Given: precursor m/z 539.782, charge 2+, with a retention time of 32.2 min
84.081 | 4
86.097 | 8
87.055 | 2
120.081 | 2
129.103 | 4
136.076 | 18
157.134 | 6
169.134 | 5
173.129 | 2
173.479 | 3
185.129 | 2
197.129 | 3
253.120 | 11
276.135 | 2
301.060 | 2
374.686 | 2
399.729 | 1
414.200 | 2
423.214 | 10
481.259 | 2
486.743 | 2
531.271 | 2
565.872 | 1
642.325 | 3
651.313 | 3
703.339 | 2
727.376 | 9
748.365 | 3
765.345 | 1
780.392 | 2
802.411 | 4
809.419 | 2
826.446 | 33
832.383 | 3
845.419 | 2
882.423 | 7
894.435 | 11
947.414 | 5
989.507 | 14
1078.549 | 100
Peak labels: 253.12 (y2), 780.39 (y7), 894.44 (y8), 185.13 (b2), 414.20 (b4), 727.38 (b7), 826.45 (b8), 989.51 (b9), 809.42 (b8-NH3), 486.74 (b9-NH3²⁺), 157.13 (a2), 531.27 (precursor-NH3²⁺), 84.08 (imm K-NH3), 86.10 (imm L/I), 87.06 (imm N), 136.08 (imm Y)
Proposed peptides:
1. ALNDKGQVYA [99%]
Modifications: none
Molecular formula: C47H75N13O16
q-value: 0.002
Taxon: Homo sapiens

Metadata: Sample organism: Homo sapiens. Conditions of this sample: run type: fraction series; strain: SK-N-MC expressing HLA-A*02:01; material: cells; health: Ewing sarcoma; treatment: untreated; extract: HLA class I peptides (bb7.2 immunoprecipitation); fraction: 1. Protease digestion: not performed. Mass spectrometer used: Orbitrap Fusion.